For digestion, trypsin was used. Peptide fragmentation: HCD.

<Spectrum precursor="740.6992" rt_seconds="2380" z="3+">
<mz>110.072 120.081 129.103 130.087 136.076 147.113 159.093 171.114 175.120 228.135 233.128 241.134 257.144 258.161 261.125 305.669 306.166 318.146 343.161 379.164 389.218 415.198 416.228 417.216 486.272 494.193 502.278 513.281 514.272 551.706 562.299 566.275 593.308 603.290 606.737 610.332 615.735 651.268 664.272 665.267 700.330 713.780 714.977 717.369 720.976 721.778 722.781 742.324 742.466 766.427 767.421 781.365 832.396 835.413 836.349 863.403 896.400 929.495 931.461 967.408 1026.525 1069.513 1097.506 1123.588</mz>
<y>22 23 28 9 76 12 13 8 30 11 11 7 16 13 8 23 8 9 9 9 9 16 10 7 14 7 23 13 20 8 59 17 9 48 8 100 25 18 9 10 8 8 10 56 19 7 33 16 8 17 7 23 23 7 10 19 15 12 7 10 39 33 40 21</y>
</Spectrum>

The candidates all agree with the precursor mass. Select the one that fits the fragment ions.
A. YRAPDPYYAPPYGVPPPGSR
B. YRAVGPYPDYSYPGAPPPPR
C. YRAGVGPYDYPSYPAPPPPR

It's A: YRAPDPYYAPPYGVPPPGSR.

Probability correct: 99%
Annotated peaks:
y1 175.120
y4 416.228
y5 513.281
y5++ 257.144
y6 610.332
y6++ 305.669
y8 766.427
y9 929.495
y10 1026.525
y11 1123.588
y11++ 562.299
b5 603.290
b6 700.330
b7 863.403
b9 1097.506
y6-NH3 593.308
a7 835.413
a9 1069.513
int PY-CO 233.128
int PY 261.125
int PYG 318.146
int PPYG 415.198
int PYGV 417.216
immonium Y 136.076